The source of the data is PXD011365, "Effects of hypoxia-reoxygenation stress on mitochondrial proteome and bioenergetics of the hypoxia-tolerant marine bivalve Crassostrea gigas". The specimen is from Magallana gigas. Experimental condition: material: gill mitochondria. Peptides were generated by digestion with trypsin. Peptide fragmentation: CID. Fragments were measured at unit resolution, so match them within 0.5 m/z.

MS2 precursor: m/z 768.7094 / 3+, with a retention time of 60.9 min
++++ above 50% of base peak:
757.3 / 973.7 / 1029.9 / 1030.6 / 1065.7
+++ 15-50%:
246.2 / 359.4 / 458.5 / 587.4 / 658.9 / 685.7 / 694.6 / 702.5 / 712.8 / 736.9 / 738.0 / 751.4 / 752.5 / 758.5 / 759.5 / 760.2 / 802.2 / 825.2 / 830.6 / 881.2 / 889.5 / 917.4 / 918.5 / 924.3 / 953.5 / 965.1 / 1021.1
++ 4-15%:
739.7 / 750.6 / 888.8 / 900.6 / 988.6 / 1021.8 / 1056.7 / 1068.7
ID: DNQIKTLQDEMASQDEVIAR (99%)
PTMs: none; Calculated monoisotopic mass: 2303.1063 Da; Error: +0.0 ppm; Cleavages seen: 10 of 19; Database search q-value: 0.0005; Taxon: Magallana gigas; Neutral mass: 2303.106 Da
Ions assigned: 246.2 = y2; 359.4 = y3; 458.5 = y4; 587.4 = y5; 702.5 = y6; 830.6 = y7; 988.6 = y9; 1056.7 = b9; 658.9 = b11++; 694.6 = b12++; 802.2 = b14++; 924.3 = b16++; 973.7 = b17++; 1029.9 = b18++; 1065.7 = b19++; 900.6 = y8-NH3; 1021.1 = b18-H2O++; 917.4 = y8 or y16++